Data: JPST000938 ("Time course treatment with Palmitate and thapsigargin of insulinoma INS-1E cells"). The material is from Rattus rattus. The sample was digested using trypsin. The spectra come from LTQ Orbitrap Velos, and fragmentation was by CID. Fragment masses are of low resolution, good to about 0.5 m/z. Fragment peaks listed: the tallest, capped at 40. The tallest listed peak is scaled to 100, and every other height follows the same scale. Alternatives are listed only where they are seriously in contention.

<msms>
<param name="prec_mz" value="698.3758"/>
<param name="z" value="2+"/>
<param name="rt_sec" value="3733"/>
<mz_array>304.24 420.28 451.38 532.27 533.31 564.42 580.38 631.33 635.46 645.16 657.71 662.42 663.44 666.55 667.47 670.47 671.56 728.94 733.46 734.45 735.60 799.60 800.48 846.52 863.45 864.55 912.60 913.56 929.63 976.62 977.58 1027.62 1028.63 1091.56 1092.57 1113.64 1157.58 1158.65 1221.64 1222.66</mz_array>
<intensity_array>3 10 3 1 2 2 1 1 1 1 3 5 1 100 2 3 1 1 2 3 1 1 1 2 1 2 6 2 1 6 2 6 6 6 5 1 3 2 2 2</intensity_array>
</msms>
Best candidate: [iTRAQ8plex]-DLEALM[Oxidation]LDR
Chance of being right: 90%
PTMs: an iTRAQ 8-plex tag on the N-terminus and oxidation on M6
Molecular formula: C52[13C]7H102N15[15N]O20S
Calculated mass: 1394.7382 Da
Share of listed intensity explained: 17%
Bond coverage: 5 of 8
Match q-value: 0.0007
Protein match: Phosphoglucomutase-1 (Pgm1, P38652)
Measured neutral mass: 1394.737 Da
Order not shown by the fragments: L2-E3, M6-D8
Assignments: b1 at 420.28 | b3 at 662.42 | b4 at 733.46 | y6 at 734.45 | y6 13C at 735.60 | b5 at 846.52 | y8 at 976.62 | y8 13C at 977.58 | b8 at 1221.64 | b8 13C at 1222.66